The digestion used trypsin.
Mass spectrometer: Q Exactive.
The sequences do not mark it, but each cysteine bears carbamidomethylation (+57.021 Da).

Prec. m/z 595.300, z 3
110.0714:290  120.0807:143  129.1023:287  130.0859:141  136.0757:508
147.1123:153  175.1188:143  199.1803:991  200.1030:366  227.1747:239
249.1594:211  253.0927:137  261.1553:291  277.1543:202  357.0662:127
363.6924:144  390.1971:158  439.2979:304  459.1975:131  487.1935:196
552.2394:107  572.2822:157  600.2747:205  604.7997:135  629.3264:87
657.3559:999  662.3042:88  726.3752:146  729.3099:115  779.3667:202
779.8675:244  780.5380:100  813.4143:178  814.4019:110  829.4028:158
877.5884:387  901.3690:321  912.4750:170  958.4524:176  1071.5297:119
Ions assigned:
- 147.1123: y1
- 261.1553: y3
- 390.1971: y4
- 657.3559: y7
- 829.4028: y9
- 958.4524: y10
- 1071.5297: y11
- 604.7997: y12 2+
- 779.3667: y15 2+
- 227.1747: b2
- 129.1023: y1-H2O
- 130.0859: y1-NH3
- 199.1803: a2
- 253.0927: internal DH
- 487.1935: internal AYDH
- 110.0714: imm H
- 136.0757: imm Y
- 779.8675: y15 2+ isotope
First choice: LIAYDHLEGDPGLEGGK
P(correct): 0.99
Mods: none | Molecular formula: C79H122N20O27 | Monoisotopic mass: 1782.8788 Da | Share of listed intensity explained: 58% | Cleavages seen: 9 of 16 | Neutral mass: 1782.878 Da | Order not fixed by the main ion series: A3-D5, G9-D10, P11-L13